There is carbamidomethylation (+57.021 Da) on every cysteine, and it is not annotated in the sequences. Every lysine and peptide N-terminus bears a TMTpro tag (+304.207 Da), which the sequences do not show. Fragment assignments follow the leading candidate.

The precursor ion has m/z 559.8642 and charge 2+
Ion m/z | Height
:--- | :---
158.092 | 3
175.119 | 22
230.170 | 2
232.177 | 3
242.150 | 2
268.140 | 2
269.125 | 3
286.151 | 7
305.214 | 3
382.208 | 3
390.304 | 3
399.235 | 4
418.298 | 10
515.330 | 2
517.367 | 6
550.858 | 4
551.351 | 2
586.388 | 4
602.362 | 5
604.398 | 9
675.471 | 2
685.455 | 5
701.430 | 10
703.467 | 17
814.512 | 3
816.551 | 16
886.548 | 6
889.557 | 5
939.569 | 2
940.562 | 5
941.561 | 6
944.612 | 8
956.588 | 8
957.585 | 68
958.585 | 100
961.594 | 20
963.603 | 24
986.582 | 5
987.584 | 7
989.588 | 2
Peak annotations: 175.119 -> y1; 703.467 -> b4; 816.551 -> b5; 701.430 -> y6; 418.298 -> b1; 604.398 -> b3; 944.612 -> b6; 286.151 -> y2-NH3; 517.367 -> b2; 602.362 -> y5; 685.455 -> b4-H2O; 550.858 -> precursor-H2O 2+; 586.388 -> b3-H2O; 399.235 -> y3-NH3; 305.214 -> intact tag; 390.304 -> a1; 158.092 -> y1-NH3; 551.351 -> precursor-NH3 2+; 515.330 -> y4; 675.471 -> a4
Best hit: LVSVLQR, probability 99%
Chemical formula: C44[13C]7H92N12[15N]2O13 | Calculated mass: 1117.7144 Da | Precursor error: -0.5 ppm | Explained intensity: 34% | Backbone bonds with an ion: 6 of 6 | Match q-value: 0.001 | Protein: Ectopic P granules protein 5 homolog (Epg5, Q80TA9) | Species: Mus musculus | Observed mass: 1117.714 Da

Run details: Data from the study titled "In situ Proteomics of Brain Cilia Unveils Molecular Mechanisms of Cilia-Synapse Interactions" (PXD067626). The sample was prepared from Mus musculus. Sample conditions: extract: streptavidin-enriched biotinylated proteins; fraction: fraction 11. Proteolytic enzyme: trypsin. The data were collected using HCD fragmentation.